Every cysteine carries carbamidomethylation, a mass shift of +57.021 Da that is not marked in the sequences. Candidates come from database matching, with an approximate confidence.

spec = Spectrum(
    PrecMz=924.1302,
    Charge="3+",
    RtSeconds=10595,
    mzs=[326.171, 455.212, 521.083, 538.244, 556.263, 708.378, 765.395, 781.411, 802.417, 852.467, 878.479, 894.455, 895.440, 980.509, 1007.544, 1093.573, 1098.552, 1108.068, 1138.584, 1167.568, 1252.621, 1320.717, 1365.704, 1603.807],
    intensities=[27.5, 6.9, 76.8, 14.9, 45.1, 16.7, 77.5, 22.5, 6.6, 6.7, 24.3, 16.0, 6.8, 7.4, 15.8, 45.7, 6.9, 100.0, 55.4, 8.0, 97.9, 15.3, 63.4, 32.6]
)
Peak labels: b3 at 326.171, b4 at 455.212, b5-H2O at 538.244, b5 at 556.263, y6 at 708.378, y7 at 765.395, y16^2 at 802.417, y8 at 878.479, b9 at 894.455, b10 at 1007.544, y10 at 1093.573, y22^2 at 1108.068, b11 at 1167.568, y13 at 1320.717, y16 at 1603.807
Suggested sequence: PLDETPGAILCPADGAVSQLGPIEHGR (high, 90%)
Precursor error: -2.5 ppm | Bond coverage: 11 of 26 | Protein match: Phosphatidylserine decarboxylase proenzyme (psd, Q88DB9) | Protein's organism: Pseudomonas putida

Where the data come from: Sample species: Pseudomonas putida KT2440. Experimental condition: strain: PaW85 (KT2440 isogenic); material: whole cells; genotype: rluA deletion; medium: M9 glucose + casamino acids; time: mid-log phase. Protein digestion was performed with trypsin. MS used: LTQ Orbitrap XL.